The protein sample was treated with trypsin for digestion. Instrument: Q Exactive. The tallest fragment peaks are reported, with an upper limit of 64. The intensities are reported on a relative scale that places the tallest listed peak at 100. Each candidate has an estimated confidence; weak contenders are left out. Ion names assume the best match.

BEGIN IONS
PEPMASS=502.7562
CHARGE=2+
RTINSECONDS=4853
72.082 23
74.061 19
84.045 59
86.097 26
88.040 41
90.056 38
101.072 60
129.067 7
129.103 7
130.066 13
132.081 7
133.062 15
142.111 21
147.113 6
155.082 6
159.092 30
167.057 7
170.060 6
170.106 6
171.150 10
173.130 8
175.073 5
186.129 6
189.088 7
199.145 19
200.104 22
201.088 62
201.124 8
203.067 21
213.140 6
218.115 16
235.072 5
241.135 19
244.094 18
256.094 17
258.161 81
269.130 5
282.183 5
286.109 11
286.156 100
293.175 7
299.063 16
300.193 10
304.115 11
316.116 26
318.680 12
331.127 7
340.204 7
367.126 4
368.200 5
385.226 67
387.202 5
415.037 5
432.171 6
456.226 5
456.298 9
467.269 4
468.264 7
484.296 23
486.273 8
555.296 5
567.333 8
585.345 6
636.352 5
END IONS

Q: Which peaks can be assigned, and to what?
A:
* 90.056 = y1
* 218.115 = y2
* 286.156 = b2
* 385.226 = b3
* 484.296 = b4
* 585.345 = b5
* 200.104 = y2-18
* 201.088 = y2-17
* 316.116 = y3-17
* 567.333 = b5-18
* 258.161 = a2
* 456.298 = a4
* 171.150 = int VV-28
* 173.130 = int VT-28
* 175.073 = int SD-28
* 189.088 = int TS
* 199.145 = int VV
* 201.124 = int VT
* 203.067 = int SD
* 244.094 = int DQ
* 282.183 = int VVT-18
* 300.193 = int VVT
* 304.115 = int TSD
* 331.127 = int SDQ
* 72.082 = imm(V)
* 74.061 = imm(T)
* 84.045 = imm(Q-17)
* 88.040 = imm(D)
* 101.072 = imm(Q)
* 159.092 = imm(W)

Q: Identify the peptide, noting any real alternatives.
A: WVVVTSDQA
Confidence: 0.99